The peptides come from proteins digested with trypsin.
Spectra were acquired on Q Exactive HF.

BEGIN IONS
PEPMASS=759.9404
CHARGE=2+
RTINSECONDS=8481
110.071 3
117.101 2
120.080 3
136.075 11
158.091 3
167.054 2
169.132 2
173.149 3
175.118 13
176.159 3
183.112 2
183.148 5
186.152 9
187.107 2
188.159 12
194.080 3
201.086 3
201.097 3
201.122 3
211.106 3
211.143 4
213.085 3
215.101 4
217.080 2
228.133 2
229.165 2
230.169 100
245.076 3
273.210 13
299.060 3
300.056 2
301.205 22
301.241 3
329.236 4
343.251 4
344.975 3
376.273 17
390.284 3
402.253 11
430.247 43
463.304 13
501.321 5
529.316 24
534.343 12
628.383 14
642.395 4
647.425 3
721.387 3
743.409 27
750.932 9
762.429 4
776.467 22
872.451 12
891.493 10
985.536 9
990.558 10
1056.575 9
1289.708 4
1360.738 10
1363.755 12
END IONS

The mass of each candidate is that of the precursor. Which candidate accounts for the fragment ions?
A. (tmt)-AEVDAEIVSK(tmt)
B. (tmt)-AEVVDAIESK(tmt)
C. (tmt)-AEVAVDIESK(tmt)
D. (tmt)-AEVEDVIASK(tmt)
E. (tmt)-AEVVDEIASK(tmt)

(tmt)-AEVVDEIASK(tmt) (E).

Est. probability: 99%
Peaks accounted for: {"internal VD-CO": 187.11, "internal VD": 215.10, "internal DE-CO": 217.08, "intact tag": 230.17, "internal DE": 245.08, "a1": 273.21, "b1": 301.21, "y1": 376.27, "a2": 402.25, "b2": 430.25, "y2": 463.30, "a3": 501.32, "b3": 529.32, "y3": 534.34, "b4": 628.38, "y4": 647.43, "b5": 743.41, "precursor-H2O++": 750.93, "y5": 776.47, "b6": 872.45, "y6": 891.49, "b7": 985.54, "y7": 990.56, "b8": 1056.58}